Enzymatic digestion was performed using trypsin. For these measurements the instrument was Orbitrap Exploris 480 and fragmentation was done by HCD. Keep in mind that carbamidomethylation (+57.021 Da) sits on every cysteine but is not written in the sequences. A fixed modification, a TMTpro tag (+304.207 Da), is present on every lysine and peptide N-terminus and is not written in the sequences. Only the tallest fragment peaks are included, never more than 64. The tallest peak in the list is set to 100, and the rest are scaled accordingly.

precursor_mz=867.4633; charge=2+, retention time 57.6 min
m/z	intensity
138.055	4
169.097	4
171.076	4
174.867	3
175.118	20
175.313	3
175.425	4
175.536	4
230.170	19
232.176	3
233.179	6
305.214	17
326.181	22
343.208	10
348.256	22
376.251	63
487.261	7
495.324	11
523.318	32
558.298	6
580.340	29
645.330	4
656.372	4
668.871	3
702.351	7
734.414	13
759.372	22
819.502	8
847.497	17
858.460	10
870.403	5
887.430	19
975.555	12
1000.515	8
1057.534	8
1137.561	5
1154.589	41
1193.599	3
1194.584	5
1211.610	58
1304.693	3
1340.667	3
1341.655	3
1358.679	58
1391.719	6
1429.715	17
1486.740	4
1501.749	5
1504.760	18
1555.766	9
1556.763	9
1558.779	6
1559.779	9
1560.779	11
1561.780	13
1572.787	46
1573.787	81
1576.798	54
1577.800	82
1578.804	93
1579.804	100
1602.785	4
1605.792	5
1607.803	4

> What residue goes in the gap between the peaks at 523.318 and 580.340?
The distance between the peaks is 57.022, which fits the residue mass of glycine (G), 57.021.

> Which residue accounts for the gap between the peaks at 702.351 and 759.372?
A gap of 57.021 fits glycine (G), residue mass 57.021.

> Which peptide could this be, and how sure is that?
AFGPGLQGGSAGSPAR [very strong, 99%]

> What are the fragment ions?
169.097 → int(PA)
175.118 → y1
305.214 → tag ion
326.181 → y3-NH3
343.208 → y3
348.256 → a1
376.251 → b1
487.261 → y5
495.324 → a2
523.318 → b2
558.298 → y6
580.340 → b3
645.330 → y7
702.351 → y8
734.414 → b5
759.372 → y9
819.502 → a6
847.497 → b6
858.460 → precursor-H2O 2+
870.403 → y10-NH3
887.430 → y10
975.555 → b7
1000.515 → y11
1057.534 → y12
1137.561 → y13-NH3
1154.589 → y13
1193.599 → y14-H2O
1194.584 → y14-NH3
1211.610 → y14
1304.693 → b12
1340.667 → y15-H2O
1341.655 → y15-NH3
1358.679 → y15
1391.719 → b13

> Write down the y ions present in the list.
y1, y3, y5, y6, y7, y8, y9, y10, y11, y12, y13, y14 and y15.

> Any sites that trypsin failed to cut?
No missed sites.

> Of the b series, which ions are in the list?
b1, b2, b3, b5, b6, b7, b12 and b13.

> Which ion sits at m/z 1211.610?
You are looking at y14 at m/z 1211.610, which corresponds to the last 14 residues (GPGLQGGSAGSPAR), charge 1+.